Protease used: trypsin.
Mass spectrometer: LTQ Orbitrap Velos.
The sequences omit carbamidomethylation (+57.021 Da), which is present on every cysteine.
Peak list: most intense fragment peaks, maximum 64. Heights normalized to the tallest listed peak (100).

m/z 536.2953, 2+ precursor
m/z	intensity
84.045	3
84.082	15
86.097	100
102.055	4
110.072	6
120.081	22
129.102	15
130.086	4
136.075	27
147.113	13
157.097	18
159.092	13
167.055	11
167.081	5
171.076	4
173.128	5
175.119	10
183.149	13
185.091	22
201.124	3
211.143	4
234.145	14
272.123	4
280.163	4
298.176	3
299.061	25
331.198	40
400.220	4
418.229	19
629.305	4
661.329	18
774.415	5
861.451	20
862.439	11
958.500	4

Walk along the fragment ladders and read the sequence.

Precursor m/z = 536.2953, charge = 2+, neutral mass = 1070.576 Da.

y series read C-terminus first; origin at water plus a proton (19.018):
y1 147.113: +128.095 = K
y2 234.145: +87.032 = S
y3 331.198: +97.053 = P
y4 418.229: +87.031 = S
y6 661.329: +243.100 = a gap consistent with D + Q, or E + N, or G + W
y7 774.415: +113.086 = L/I
y8 861.451: +87.036 = S
y9 958.500: +97.049 = P
From the last y ion to the intact peptide (MH+): 113.08 = L/I

Reading from the N-terminal end, the b series starts at a proton (1.007):
b2 211.143: +210.136 = a gap consistent with L/I + P
b3 298.176: +87.033 = S

So far the sequence reads LPSL[243.100]SPSK, with masses in place of the unread parts. L stands for leucine or isoleucine, which have the same mass.

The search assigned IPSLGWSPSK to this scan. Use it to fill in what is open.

- GW: calculated 243.101, observed 243.100
Calculated mass 1070.576 Da; observed 1070.576 Da.

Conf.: firm
Assignments: {"imm(K-17)": 84.082, "imm(L/I)": 86.097, "y1-18": 129.102, "y1-17": 130.086, "y1": 147.113, "int. PS-28": 157.097, "imm(W)": 159.092, "int. PS-18": 167.081, "int. SL-28": 173.128, "a2": 183.149, "int. PS": 185.091, "int. SL": 201.124, "b2": 211.143, "y2": 234.145, "int. SPS": 272.123, "b3-18": 280.163, "b3": 298.176, "y3": 331.198, "y4-18": 400.220, "y4": 418.229, "y6": 661.329, "y7": 774.415, "y8": 861.451, "y9": 958.500}